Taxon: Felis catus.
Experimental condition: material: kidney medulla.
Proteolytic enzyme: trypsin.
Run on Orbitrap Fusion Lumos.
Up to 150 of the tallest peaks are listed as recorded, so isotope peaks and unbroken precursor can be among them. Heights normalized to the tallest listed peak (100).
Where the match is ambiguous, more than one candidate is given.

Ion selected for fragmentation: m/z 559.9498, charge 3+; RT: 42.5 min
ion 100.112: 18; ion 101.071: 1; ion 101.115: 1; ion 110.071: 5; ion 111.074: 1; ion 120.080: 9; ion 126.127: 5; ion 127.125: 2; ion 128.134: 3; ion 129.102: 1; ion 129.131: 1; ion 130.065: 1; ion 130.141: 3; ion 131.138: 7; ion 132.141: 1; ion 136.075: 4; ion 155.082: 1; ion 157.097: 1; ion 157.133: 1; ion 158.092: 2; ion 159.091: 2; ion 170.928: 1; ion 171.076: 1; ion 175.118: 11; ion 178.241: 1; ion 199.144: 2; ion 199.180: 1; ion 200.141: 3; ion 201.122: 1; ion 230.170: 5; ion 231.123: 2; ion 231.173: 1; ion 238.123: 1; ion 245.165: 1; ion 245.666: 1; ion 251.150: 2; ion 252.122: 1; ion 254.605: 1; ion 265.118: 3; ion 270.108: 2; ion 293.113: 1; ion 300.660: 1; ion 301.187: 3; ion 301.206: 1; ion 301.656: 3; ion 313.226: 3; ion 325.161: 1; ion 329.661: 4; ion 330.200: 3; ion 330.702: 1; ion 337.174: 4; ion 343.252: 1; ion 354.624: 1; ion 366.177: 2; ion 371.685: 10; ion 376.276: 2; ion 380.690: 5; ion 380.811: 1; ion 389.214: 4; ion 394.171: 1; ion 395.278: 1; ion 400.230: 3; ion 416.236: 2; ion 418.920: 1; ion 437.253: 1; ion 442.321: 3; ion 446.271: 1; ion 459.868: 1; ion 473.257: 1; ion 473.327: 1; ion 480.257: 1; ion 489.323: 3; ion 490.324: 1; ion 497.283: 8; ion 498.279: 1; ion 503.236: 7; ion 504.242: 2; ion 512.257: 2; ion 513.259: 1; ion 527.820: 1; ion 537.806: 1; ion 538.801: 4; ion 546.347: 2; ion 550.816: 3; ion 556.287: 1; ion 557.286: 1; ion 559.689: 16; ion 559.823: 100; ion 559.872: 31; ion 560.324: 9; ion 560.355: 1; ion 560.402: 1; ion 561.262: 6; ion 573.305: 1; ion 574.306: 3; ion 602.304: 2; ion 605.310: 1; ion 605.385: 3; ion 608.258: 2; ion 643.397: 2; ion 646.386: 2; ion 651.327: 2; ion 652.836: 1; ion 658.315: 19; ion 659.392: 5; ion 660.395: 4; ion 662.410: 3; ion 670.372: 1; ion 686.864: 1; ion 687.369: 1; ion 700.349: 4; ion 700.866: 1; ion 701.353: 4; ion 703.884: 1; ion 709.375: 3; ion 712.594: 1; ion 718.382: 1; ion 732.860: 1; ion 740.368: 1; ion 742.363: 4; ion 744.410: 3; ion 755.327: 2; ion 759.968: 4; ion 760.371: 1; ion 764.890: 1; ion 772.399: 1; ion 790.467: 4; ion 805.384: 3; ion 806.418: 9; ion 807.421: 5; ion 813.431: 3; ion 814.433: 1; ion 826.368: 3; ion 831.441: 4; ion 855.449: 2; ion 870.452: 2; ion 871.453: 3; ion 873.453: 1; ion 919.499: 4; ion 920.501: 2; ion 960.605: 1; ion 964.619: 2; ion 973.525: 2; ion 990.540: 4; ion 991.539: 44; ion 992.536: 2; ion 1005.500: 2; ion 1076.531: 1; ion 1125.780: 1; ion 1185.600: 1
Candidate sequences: {"HLDHVASLFPGDVDR": "99%"}
Modified residues: none
Calculated monoisotopic mass: 1676.8271 Da
Mass error: +0.3 ppm
Share of listed intensity explained: 23%
Backbone bonds with an ion: 10 of 14
Protein match: Alpha-1,4 glucan phosphorylase (PYGL, A0ABI7VWS2)
Protein positions: 441-455
Organism: Felis catus
Neutral mass: 1676.828 Da
Fragment matches: 175.118 -> y1 | 389.214 -> y3 | 658.315 -> y6 | 329.661 -> y6(2+) | 805.384 -> y7 | 1005.500 -> y9 | 1076.531 -> y10 | 251.150 -> b2 | 366.177 -> b3 | 503.236 -> b4 | 252.122 -> b4(2+) | 602.304 -> b5 | 301.656 -> b5(2+) | 337.174 -> b6(2+) | 760.371 -> b7 | 380.690 -> b7(2+) | 873.453 -> b8 | 158.092 -> y1-NH3 | 742.363 -> b7-H2O | 371.685 -> b7-H2O(2+) | 855.449 -> b8-H2O | 574.306 -> a5 | 270.108 -> int. PGD | 110.071 -> H immonium | 120.080 -> F immonium | 126.127 -> reporter | 127.125 -> reporter | 128.134 -> reporter | 129.131 -> reporter | 130.141 -> reporter | 131.138 -> reporter | 111.074 -> H immonium+i | 132.141 -> reporter+i | 504.242 -> b4+i